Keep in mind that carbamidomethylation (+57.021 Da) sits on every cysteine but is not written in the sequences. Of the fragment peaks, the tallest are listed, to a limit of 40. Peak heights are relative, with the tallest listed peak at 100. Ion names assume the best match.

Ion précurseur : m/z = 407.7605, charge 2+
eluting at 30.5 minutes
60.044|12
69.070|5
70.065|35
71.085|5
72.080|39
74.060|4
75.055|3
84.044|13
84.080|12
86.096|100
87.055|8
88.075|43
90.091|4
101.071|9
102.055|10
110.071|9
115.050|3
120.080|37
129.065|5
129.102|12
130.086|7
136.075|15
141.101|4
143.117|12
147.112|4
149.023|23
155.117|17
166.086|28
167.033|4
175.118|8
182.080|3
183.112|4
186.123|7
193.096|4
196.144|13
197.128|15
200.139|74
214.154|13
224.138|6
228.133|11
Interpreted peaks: nothing assigned
Sequence: none found
Measured neutral mass: 813.506 Da

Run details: Sample conditions: genotype: wild type. Proteins were proteolysed with trypsin. Fragmentation used: HCD.